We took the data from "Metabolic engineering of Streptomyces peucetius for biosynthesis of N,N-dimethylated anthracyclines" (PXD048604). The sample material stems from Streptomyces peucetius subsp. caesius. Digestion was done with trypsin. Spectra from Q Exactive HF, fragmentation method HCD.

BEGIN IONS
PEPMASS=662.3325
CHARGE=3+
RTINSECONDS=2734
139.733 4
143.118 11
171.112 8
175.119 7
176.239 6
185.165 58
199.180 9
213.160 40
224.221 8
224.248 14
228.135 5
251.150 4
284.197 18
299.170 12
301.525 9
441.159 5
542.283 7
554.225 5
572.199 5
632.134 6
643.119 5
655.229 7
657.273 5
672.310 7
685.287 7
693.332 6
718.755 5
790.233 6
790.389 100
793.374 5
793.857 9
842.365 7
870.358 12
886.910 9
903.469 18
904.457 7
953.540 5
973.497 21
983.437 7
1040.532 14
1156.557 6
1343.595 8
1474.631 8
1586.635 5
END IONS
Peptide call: IVAVQMGMDHLPGC(+57.02)TVTR 0.99
Modifications: carbamidomethylation on C14
Elemental formula: C83H141N25O25S3
Theoretical neutral mass: 1983.9693 Da
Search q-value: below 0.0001
Organism: Streptomyces peucetius
Assignments:
- y1, 175.119
- y6, 693.332
- y7, 790.389
- y8, 903.469
- y9, 1040.532
- y12, 1343.595
- y12 2+, 672.310
- y13, 1474.631
- y16 2+, 886.910
- b2, 213.160
- b3, 284.197
- a2, 185.165
- int(VA-CO), 143.118
- int(VA), 171.112
- int(VQ), 228.135
- int(HL), 251.150
- int(AVQ), 299.170